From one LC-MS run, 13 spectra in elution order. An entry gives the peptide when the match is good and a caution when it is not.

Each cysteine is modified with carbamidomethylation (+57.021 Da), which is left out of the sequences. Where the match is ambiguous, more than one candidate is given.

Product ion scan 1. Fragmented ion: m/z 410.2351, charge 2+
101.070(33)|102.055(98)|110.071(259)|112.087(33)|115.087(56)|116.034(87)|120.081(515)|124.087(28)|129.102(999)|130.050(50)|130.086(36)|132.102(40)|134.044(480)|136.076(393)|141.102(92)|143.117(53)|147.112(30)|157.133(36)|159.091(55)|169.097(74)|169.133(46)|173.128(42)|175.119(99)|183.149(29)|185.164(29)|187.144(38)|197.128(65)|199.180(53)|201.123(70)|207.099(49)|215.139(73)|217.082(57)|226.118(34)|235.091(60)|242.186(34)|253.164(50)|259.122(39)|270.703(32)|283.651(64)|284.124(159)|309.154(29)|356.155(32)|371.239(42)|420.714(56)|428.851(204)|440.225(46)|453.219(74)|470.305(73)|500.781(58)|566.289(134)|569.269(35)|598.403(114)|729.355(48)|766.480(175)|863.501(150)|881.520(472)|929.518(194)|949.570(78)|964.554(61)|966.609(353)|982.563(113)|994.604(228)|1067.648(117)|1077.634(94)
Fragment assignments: nothing assigned
Candidate: no confident match
Measured neutral mass: 818.456 Da

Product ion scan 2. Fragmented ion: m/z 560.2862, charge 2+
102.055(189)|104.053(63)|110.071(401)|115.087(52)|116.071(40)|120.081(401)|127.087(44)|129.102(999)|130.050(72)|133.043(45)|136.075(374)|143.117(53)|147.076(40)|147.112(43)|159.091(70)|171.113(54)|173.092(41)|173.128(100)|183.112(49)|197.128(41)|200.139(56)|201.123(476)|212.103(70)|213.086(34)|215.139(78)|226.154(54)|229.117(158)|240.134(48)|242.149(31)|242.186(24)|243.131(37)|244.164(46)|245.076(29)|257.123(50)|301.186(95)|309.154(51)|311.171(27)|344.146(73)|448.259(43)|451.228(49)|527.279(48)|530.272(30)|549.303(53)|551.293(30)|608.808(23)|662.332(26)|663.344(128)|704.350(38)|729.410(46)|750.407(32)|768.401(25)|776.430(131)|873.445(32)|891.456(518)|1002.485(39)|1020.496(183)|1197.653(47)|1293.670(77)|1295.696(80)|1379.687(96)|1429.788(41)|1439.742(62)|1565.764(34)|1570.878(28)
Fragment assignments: y1 = 147.112, y2 = 244.164, y3 = 301.186, y4 = 448.259, y5 = 549.303, y6 = 663.344, y7 = 776.430, y8 = 891.456, y9 = 1020.496, b2 = 229.117, b3 = 344.146, y1-H2O = 129.102, y2-H2O = 226.154, y8-H2O = 873.445, y9-H2O = 1002.485, a2 = 201.123, E immonium = 102.055, F immonium = 120.081
Candidate: VEDLNTFGPK
Estimated confidence: firm
Next best: -
Mass error: -2.6 ppm | Intensity explained: 56% | Source protein: Gastrokine-1 (Gkn1, Q9CR36) | Protein's organism: Mus musculus | Measured neutral mass: 1118.558 Da

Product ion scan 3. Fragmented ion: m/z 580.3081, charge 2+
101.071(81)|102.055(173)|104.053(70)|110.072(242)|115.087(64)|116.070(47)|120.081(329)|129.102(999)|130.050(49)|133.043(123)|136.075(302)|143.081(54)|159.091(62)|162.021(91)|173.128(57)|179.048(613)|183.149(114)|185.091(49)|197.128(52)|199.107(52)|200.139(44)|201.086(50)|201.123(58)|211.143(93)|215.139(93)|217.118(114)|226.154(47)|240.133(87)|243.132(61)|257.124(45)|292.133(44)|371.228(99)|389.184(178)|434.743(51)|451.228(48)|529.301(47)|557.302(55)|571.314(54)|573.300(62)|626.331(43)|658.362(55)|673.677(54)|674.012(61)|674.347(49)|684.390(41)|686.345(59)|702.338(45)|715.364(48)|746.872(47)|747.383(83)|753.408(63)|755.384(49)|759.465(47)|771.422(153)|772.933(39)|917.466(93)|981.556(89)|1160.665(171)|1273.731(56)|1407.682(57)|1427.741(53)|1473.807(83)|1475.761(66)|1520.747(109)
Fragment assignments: y1 = 179.048, y2 = 292.133, y3 = 389.184, y8 = 917.466, b2 = 243.132, b3 = 371.228, b6 = 684.390, b7 = 771.422, b8 2+ = 434.743, b9 = 981.556, b7-H2O = 753.408, a2 = 215.139, E immonium = 102.055, C(cam) immonium = 133.043
Candidate: IEKIEASPIC
Estimated confidence: tentative
Next best: IEKIEASPLC [tentative]
Measured neutral mass: 1158.602 Da

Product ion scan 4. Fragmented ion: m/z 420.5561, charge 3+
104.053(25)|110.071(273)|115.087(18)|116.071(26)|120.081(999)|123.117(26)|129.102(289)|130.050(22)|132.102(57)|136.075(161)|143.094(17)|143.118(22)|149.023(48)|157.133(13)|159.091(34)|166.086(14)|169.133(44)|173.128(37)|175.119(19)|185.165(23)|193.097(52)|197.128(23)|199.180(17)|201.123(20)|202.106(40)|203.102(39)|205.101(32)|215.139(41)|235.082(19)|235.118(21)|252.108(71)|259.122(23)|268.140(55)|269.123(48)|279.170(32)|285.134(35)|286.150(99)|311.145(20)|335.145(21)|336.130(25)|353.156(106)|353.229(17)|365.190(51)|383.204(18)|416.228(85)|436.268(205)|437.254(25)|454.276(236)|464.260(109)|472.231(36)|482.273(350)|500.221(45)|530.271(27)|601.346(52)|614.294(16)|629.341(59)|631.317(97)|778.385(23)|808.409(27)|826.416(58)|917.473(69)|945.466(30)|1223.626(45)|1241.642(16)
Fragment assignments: y1 = 132.102, y2 = 279.170, y3 = 416.228, y4 = 530.271, y5 = 631.317, y6 = 778.385, b2 = 286.150, b3 = 383.204, b4 = 482.273, b5 = 629.341, y5-NH3 = 614.294, b2-H2O = 268.140, b2-NH3 = 269.123, b3-H2O = 365.190, b4-H2O = 464.260, b7-H2O = 826.416, a4 = 454.276, a5 = 601.346, internal-PV-CO = 169.133, internal-PV = 197.128, internal-NH = 252.108, internal-HF = 285.134, internal-TNH-H2O = 335.145, internal-TNH = 353.156, internal-RPV = 353.229, internal-FTNH = 500.221, H immonium = 110.071, F immonium = 120.081
Candidate: ERPVFTNHFL
Estimated confidence: firm
Next best: -
Mass error: +0.5 ppm | Intensity explained: 66% | Source protein: Neuroendocrine convertase 2 (Pcsk2, P21661) | Protein's organism: Mus musculus | Measured neutral mass: 1258.646 Da

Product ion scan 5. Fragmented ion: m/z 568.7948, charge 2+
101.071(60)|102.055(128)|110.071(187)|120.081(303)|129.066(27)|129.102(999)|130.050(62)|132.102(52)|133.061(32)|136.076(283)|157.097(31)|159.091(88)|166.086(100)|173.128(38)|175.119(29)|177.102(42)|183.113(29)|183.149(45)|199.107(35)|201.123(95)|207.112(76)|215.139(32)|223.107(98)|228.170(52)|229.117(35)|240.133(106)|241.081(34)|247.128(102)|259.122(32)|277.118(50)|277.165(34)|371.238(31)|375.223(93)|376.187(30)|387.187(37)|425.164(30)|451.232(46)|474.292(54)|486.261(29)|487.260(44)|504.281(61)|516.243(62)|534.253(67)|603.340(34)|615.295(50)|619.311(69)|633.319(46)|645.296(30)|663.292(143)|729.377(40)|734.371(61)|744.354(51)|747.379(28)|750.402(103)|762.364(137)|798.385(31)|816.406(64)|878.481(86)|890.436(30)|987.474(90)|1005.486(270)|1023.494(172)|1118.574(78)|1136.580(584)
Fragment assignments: y1 = 132.102, y2 = 247.128, y3 = 375.223, y4 = 474.292, y5 = 603.340, y6 = 750.402, b1 = 130.050, b3 = 387.187, b4 = 534.253, b5 = 663.292, b6 = 762.364, b8 = 1005.486, y2-H2O = 229.117, b2-H2O = 241.081, b4-H2O = 516.243, b4-NH3 2+ = 259.122, b6-H2O = 744.354, b8-H2O = 987.474, a1 = 102.055, a6 = 734.371, parent = 1136.580, internal-FEV = 376.187, internal-KFEV = 504.281, F immonium = 120.081
Candidate: (ac)-SEKFEVKDL
Estimated confidence: firm
Next best: -
Mass error: -0.9 ppm | Intensity explained: 43% | Source protein: Galectin-2 (Lgals2, Q9CQW5) | Protein's organism: Mus musculus | Measured neutral mass: 1135.575 Da

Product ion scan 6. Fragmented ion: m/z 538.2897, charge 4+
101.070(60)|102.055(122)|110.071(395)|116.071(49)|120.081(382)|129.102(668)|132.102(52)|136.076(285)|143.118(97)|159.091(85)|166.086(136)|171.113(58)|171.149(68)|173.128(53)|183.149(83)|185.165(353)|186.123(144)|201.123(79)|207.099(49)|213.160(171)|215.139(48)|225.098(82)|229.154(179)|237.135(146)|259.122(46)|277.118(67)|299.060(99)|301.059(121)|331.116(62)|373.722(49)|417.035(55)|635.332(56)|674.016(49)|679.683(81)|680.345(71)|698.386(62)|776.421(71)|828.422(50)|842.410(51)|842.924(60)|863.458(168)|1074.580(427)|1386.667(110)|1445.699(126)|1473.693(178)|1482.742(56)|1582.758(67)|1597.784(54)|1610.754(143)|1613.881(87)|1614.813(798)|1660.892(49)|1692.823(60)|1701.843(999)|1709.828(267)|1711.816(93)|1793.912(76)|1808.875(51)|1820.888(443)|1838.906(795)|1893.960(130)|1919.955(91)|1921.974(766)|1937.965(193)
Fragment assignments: y1 = 132.102, y2 = 229.154, y12 = 1614.813, y13 = 1701.843, y14 = 1838.906, y15 = 1937.965, y16 3+ = 679.683, b2 = 213.160, b14 = 1793.912, b15 = 1921.974, y12-NH3 = 1597.784, y13-H2O 2+ = 842.410, y13-NH3 2+ = 842.924, y14-H2O = 1820.888, y15-H2O = 1919.955, a2 = 185.165, internal-HS = 225.098, internal-VH = 237.135, Q immonium = 101.070, E immonium = 102.055, H immonium = 110.071, Y immonium = 136.076, W immonium = 159.091
Candidate: IVVHSPSRPWWERYQPI
Estimated confidence: good
Next best: -
Mass error: +3.5 ppm | Intensity explained: 57% | Source protein: Alpha-amylase 1 (Amy1, P00687) | Protein's organism: Mus musculus | Measured neutral mass: 2149.130 Da

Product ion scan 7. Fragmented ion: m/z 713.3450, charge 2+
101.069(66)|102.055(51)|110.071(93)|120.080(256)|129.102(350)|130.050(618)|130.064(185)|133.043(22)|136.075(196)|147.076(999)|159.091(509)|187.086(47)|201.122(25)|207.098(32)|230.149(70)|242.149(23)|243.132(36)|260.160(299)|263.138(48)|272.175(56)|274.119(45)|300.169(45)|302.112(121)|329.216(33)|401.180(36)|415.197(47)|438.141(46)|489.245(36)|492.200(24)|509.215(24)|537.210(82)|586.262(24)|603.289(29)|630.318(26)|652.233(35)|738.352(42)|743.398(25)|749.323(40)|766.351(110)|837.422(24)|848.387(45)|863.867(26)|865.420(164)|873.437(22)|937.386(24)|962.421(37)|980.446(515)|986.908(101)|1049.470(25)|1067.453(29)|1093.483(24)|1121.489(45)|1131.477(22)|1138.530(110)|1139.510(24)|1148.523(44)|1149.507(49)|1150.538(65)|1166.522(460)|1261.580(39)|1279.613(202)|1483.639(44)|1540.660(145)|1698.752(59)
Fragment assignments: y1 = 147.076, y2 = 260.160, b2 = 230.149, b3 = 329.216, b4 = 489.245, b5 = 603.289, b6 = 766.351, b7 = 865.420, b8 = 980.446, b9 = 1166.522, b10 = 1279.613, y1-NH3 = 130.050, y2-H2O = 242.149, y2-NH3 = 243.132, b5-NH3 = 586.262, b6-NH3 = 749.323, b7-NH3 = 848.387, b9-H2O = 1148.523, b9-NH3 = 1149.507, a6 = 738.352, a7 = 837.422, a9 = 1138.530, internal-YV = 263.138, internal-WI-CO = 272.175, internal-DW-CO = 274.119, internal-WI = 300.169, internal-DW = 302.112, internal-VDW = 401.180, internal-DWI = 415.197, internal-CNY = 438.141, internal-VCNY = 537.210, C(cam) immonium = 133.043, Y immonium = 136.075, W immonium = 159.091
Candidate: TKVCNYVDWIQ
Estimated confidence: firm
Next best: -
Mass error: -0.3 ppm | Intensity explained: 73% | Measured neutral mass: 1424.675 Da

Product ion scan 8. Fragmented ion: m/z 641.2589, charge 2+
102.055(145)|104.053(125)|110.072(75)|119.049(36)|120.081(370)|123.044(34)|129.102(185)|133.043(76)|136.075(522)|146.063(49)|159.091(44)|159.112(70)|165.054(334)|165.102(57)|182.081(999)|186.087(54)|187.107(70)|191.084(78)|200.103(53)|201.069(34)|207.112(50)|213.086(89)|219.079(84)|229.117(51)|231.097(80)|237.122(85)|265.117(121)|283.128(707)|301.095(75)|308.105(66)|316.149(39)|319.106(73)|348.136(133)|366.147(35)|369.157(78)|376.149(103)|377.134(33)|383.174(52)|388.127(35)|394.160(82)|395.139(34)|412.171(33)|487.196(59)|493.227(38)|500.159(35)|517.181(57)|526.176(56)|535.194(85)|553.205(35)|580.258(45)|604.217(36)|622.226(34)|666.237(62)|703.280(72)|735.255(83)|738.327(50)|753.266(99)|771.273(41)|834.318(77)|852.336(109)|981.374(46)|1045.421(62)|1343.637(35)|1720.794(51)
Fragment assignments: y1 = 182.081, y2 = 283.128, y3 = 412.171, b2 = 219.079, b3 = 366.147, b4 = 526.176, b7 = 771.273, y2-H2O = 265.117, y3-H2O = 394.160, y4-H2O = 493.227, y5-H2O = 580.258, y7-H2O = 738.327, y9-H2O = 1045.421, b2-H2O = 201.069, b3-H2O = 348.136, b6-H2O = 666.237, b7-H2O = 753.266, b8-H2O = 852.336, b9-H2O = 981.374, a2 = 191.084, internal-SV-CO = 159.112, internal-SV = 187.107, internal-ET-H2O = 213.086, internal-VE = 229.117, internal-ET = 231.097, internal-CGT-H2O = 301.095, internal-FC = 308.105, internal-SVE = 316.149, internal-CGT = 319.106, internal-SFC = 395.139, E immonium = 102.055, M immonium = 104.053, F immonium = 120.081, C(cam) immonium = 133.043, Y immonium = 136.075
Candidate: MSFCGTSVETY
Estimated confidence: firm
Next best: -
Mass error: -1.6 ppm | Intensity explained: 70% | Source protein: Gastrokine-1 (Gkn1, Q9CR36) | Protein's organism: Mus musculus | Measured neutral mass: 1280.503 Da

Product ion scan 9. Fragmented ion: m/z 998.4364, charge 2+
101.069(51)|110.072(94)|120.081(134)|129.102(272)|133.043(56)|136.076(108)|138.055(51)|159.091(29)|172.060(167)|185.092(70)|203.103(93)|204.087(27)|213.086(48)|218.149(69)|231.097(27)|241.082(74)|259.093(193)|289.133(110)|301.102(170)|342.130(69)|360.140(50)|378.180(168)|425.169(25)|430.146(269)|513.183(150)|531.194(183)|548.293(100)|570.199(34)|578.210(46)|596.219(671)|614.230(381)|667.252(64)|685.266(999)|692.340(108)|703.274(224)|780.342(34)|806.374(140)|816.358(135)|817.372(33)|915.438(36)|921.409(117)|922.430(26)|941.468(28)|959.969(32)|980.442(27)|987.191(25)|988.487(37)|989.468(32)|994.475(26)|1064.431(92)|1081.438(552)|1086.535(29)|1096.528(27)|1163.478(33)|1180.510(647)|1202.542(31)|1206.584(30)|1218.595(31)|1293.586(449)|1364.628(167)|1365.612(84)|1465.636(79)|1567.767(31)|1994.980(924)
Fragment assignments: nothing assigned
Candidate: unassigned
Measured neutral mass: 1994.858 Da

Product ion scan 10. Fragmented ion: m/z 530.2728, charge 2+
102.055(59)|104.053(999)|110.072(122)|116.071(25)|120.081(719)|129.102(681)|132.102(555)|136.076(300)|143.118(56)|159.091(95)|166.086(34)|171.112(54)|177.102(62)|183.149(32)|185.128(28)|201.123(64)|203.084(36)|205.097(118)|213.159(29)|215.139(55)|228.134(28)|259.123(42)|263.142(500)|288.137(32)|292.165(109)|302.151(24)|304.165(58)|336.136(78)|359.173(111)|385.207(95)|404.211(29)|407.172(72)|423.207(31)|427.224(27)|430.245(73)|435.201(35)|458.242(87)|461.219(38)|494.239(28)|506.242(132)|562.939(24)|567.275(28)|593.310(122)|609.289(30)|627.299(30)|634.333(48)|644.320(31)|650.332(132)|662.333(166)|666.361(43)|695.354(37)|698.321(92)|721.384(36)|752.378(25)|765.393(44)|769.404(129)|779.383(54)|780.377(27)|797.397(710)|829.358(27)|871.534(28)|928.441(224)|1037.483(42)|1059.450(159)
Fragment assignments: y1 = 132.102, y2 = 263.142, b2 = 292.165, b3 = 423.207, b4 = 494.239, b5 = 593.310, b6 = 650.332, b7 = 797.397, b8 = 928.441, b7-H2O = 779.383, b7-NH3 = 780.377, a7 = 769.404, internal-AV-CO = 143.118, internal-AV = 171.112, internal-GF-CO = 177.102, internal-MA = 203.084, internal-GF = 205.097, internal-AVG = 228.134, internal-MAV = 302.151, internal-VGF = 304.165, internal-GFM = 336.136, internal-MAVG = 359.173, internal-KMAV = 430.245, internal-VGFM = 435.201, M immonium = 104.053, F immonium = 120.081, Y immonium = 136.076
Candidate: YKMAVGFML
Estimated confidence: good
Next best: -
Mass error: +1.7 ppm | Intensity explained: 67% | Measured neutral mass: 1058.531 Da

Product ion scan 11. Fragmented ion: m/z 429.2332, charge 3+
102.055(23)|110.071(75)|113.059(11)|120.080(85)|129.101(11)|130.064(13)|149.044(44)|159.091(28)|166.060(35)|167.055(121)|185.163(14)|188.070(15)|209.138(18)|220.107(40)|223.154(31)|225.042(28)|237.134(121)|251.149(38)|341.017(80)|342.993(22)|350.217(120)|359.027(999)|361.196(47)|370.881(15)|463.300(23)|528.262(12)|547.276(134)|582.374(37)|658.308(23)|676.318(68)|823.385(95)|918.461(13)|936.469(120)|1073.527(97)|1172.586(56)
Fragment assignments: y2 = 361.196, y3 = 547.276, y4 = 676.318, y5 = 823.385, y6 = 936.469, y7 = 1073.527, y8 = 1172.586, b3 = 350.217, b4 = 463.300, y4-H2O = 658.308, y6-H2O = 918.461, y7-H2O 2+ = 528.262, a2 = 185.163, E immonium = 102.055, H immonium = 110.071, F immonium = 120.080, W immonium = 159.091
Candidate: IVHLFEWRW
Estimated confidence: firm
Next best: -
Mass error: +0.8 ppm | Intensity explained: 38% | Measured neutral mass: 1284.678 Da

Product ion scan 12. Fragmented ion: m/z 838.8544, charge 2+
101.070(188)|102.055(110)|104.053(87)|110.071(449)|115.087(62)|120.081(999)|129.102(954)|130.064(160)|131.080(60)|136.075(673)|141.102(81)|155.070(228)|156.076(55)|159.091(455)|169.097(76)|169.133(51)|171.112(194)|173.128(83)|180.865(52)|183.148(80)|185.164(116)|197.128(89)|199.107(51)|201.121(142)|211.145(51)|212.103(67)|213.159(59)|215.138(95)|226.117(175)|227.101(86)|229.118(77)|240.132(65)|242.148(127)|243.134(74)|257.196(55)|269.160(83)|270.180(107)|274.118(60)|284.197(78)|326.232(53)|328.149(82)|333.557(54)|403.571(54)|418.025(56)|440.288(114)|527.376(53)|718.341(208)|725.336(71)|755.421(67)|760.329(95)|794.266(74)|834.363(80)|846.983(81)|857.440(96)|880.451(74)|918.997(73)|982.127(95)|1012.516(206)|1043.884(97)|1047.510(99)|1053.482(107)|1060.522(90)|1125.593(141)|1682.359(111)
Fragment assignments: nothing assigned
Candidate: unknown
Measured neutral mass: 1675.694 Da

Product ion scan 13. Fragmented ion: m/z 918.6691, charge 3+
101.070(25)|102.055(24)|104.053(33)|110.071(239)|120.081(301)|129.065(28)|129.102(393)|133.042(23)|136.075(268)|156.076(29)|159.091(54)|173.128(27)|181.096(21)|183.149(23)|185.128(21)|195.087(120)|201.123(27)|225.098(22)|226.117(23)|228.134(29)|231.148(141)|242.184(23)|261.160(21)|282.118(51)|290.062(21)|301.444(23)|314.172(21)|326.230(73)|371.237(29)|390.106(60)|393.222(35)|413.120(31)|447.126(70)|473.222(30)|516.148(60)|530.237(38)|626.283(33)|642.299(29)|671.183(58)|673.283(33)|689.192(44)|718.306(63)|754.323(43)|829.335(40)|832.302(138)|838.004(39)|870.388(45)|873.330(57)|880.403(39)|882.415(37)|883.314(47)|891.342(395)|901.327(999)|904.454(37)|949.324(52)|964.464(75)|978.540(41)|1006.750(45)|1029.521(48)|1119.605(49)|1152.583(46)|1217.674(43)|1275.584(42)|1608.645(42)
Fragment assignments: nothing assigned
Candidate: no reliable match
Measured neutral mass: 2752.985 Da

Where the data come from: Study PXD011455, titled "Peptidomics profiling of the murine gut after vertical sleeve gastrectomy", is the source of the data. The sample originates from Mus musculus. Sample details: extract: 80% acetonitrile supernatant, HLB solid phase extraction, reduced and alkylated peptides. No protease digestion was performed before the peptides were measured. For these measurements the instrument was Q Exactive.